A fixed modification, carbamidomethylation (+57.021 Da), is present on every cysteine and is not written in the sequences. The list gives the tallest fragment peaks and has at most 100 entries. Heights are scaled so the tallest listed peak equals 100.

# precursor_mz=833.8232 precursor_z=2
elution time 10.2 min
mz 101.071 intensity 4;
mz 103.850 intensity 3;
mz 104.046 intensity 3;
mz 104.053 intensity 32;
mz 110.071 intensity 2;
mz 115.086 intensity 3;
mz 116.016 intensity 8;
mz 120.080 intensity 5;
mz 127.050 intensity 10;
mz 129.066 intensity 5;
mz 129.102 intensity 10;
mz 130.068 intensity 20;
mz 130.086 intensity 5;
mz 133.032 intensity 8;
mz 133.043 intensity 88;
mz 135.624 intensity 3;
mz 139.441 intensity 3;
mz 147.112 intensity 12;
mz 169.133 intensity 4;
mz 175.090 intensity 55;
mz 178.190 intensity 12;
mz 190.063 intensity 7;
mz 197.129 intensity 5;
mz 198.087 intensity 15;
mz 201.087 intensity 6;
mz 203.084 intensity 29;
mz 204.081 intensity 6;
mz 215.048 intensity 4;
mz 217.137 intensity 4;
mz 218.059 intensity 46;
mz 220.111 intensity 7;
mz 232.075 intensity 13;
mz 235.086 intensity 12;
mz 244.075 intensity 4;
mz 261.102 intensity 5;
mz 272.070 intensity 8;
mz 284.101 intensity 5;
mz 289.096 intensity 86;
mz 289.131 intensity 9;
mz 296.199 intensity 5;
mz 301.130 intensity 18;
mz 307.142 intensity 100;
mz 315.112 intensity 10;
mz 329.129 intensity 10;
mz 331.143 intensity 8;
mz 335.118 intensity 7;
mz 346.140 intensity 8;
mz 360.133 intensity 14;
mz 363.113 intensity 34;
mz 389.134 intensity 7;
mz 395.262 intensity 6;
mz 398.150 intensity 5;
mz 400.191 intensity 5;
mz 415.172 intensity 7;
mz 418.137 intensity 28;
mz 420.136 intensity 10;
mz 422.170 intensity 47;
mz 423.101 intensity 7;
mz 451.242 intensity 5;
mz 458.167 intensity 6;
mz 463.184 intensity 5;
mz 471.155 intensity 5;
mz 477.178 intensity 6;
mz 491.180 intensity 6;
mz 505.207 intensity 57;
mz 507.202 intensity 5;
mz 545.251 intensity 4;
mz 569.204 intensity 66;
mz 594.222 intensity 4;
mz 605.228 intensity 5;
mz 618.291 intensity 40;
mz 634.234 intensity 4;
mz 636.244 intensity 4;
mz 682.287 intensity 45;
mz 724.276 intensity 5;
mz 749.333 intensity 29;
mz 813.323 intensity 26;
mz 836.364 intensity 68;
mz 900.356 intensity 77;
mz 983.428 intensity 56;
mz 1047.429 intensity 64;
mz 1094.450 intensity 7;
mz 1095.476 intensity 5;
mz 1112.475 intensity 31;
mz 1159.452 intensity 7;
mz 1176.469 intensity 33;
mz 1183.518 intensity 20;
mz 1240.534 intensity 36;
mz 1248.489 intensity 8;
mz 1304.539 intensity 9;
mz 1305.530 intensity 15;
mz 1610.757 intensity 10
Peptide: MACGAEFSMIM[Oxidation]DCK
Match probability: 0.50
Lower-ranked matches: MACGAEFSMLM[Oxidation]DCK 0.50
Peak annotations for the first candidate: 307.142 y(2), 133.043 Imm-C(cam), 289.096 internal ACG, 900.356 y(7), 836.364 y(7)-CH4SO, 569.204 y(4), 1047.429 y(8), 505.207 y(4)-CH4SO, 983.428 y(8)-CH4SO, 175.090 a(2), 422.170 y(3), 218.059 internal CG, 682.287 y(5), 618.291 y(5)-CH4SO, 1240.534 y(11)-CH4SO, 363.113 b(3), 1176.469 y(9), 104.053 Imm-M, 1112.475 y(9)-CH4SO, 203.084 b(2), 749.333 y(6)-CH4SO, 418.137 internal CGAE, 813.323 y(6), 360.133 internal ACGA, 232.075 internal AC, 147.112 y(1), 420.136 b(4), 129.102 y(1)-H2O, 289.131 y(2)-H2O, 1304.539 y(11), 190.063 internal CG-CO, 335.118 a(3), 1159.452 y(9)-NH3, 423.101 internal M[Oxidation]DC, 201.087 internal AE, 204.081 internal AC-CO, 130.086 y(1)-NH3, 129.066 internal GA, 120.080 Imm-F, 724.276 y(12)-NH3^2+, 101.071 internal GA-CO

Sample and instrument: Cell lysate digested and fractionated offline (about 48 fractions); fractions analysed by LC-MS/MS on an Orbitrap Fusion Lumos, processed with MaxQuant. The protease here was trypsin. The mass spectrometer was Orbitrap Fusion Lumos.